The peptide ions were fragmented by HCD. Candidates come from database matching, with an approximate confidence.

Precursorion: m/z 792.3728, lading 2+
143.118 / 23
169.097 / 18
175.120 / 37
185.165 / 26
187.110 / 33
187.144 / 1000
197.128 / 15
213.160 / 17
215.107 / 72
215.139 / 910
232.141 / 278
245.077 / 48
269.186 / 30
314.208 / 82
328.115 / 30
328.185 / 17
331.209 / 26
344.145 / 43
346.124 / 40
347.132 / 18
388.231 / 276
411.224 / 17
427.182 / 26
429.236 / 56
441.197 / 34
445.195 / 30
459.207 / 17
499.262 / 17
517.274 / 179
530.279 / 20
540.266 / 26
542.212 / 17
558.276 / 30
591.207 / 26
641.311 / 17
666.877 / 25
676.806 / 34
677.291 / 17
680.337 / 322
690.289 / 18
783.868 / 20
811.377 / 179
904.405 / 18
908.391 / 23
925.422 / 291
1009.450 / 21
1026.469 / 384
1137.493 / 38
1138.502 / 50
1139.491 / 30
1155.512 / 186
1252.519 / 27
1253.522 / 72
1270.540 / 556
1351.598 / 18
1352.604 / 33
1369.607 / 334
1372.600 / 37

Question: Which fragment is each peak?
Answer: 175.120 -> y1, 232.141 -> y2, 331.209 -> y3, 388.231 -> y4, 517.274 -> y5, 680.337 -> y6, 811.377 -> y7, 925.422 -> y8, 1026.469 -> y9, 1155.512 -> y10, 1270.540 -> y11, 1369.607 -> y12, 215.139 -> b2, 314.208 -> b3, 429.236 -> b4, 558.276 -> b5, 904.405 -> b8, 1352.604 -> b12, 499.262 -> y5-H2O, 908.391 -> y8-NH3, 1009.450 -> y9-NH3, 1137.493 -> y10-H2O, 1252.519 -> y11-H2O, 1351.598 -> y12-H2O, 197.128 -> b2-H2O, 411.224 -> b4-H2O, 540.266 -> b5-H2O, 641.311 -> b6-H2O, 187.144 -> a2, 530.279 -> a5, 185.165 -> int(LV-CO), 213.160 -> int(LV), 245.077 -> int(DE), 328.115 -> int(DET-H2O), 328.185 -> int(LVD), 344.145 -> int(VDE), 346.124 -> int(DET), 445.195 -> int(VDET), 1138.502 -> y10-H2O isotope

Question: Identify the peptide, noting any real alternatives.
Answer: TLVDETNMYEGVGR 99%

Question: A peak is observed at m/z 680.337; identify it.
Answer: That peak, m/z 680.337, is y6: the last 6 residues (YEGVGR), charge 1+.